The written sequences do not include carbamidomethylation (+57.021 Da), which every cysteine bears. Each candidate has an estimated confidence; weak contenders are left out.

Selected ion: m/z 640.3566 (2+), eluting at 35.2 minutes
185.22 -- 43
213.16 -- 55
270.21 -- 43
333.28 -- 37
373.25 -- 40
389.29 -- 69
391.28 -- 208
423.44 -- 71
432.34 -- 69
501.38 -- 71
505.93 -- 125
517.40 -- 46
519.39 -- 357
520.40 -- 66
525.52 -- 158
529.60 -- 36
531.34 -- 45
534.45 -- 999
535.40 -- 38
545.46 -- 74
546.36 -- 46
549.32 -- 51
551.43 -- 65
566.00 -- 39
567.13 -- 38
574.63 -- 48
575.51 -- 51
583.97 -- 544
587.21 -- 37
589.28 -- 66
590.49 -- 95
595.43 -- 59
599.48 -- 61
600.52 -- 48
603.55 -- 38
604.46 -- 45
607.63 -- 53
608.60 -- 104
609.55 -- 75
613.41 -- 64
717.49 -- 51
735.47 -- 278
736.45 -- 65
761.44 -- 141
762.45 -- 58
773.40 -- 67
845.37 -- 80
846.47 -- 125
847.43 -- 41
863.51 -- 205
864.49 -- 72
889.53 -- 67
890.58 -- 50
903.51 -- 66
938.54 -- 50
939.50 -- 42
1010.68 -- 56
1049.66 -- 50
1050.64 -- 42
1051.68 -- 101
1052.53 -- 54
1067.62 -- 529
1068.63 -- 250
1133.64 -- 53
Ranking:
  IVGFQTDKPFK: 99%
Mods: none | Chemical formula: C61H94N14O16 | Monoisotopic mass: 1278.6972 Da | Bond coverage: 8 of 10 | Observed mass: 1278.699 Da | Residues the ladder does not order: T6-D7, P9-F10
Annotation: 534.45: y9++, 583.97: y10++, 1067.62: y9, 519.39: y4, 735.47: y6, 1068.63: y9 iso1, 391.28: y3, 863.51: y7, 525.52: y9-H2O++, 761.44: b7, 846.47: y7-NH3, 505.93: y8++, 545.46: b5, 864.49: y7 iso1, 501.38: y4-H2O, 432.34: y7++, 389.29: a4, 889.53: b8, 520.40: y4 iso1, 736.45: y6 iso1, 762.45: b7 iso1, 1010.68: y8, 213.16: b2, 1133.64: b10, 717.49: y6-H2O, 1049.66: y9-H2O, 517.40: a5, 185.22: a2, 270.21: b3, 847.43: y7-NH3 iso1, 373.25: y3-H2O

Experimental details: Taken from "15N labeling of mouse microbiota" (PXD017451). Sample details: organism: Mus musculus gut microbiota; material: stool; treatment: 15N-labelled diet; mixture: labelled sample plus unlabelled day 0 reference. Proteolysis was carried out with trypsin. The peptide ions were fragmented by CID; the mass spectrometer was LTQ Orbitrap Elite. Low-resolution MS/MS; allow 0.5 m/z on fragment masses.